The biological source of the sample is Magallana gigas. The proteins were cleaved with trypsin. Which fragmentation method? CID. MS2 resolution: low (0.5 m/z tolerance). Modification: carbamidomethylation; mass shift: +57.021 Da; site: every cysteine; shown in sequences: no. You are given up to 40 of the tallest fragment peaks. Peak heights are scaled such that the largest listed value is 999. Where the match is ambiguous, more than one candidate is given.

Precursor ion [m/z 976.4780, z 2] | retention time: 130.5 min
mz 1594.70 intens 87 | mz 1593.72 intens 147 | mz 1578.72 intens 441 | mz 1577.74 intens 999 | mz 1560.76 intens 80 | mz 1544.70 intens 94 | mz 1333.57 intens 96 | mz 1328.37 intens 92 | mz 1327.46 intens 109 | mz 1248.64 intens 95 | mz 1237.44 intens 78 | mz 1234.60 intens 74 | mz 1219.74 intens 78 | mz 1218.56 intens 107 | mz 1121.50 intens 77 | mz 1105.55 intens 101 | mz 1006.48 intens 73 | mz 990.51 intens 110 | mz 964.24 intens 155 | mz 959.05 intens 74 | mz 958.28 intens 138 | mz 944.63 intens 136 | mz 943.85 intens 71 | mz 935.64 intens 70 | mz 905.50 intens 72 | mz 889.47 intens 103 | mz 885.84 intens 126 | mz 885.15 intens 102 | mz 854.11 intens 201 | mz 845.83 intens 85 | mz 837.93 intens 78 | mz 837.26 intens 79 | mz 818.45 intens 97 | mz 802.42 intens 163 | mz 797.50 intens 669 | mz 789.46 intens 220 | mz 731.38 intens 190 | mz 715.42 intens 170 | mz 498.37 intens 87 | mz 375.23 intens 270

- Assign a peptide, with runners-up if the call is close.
  M(+15.99)NIPFDLDTSSPLINMK (prob. 99%)

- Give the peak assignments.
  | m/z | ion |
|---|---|
| 375.23 | b3 |
| 715.42 | y6 |
| 789.46 | y14++ |
| 802.42 | y7 |
| 845.83 | y15++ |
| 889.47 | y8 |
| 990.51 | y9 |
| 1105.55 | y10 |
| 1218.56 | y11 |
| 1219.74 | y11 iso1 |
| 1237.44 | b11 |
| 1333.57 | y12 |
| 1577.74 | y14 |
| 1578.72 | y14 iso1 |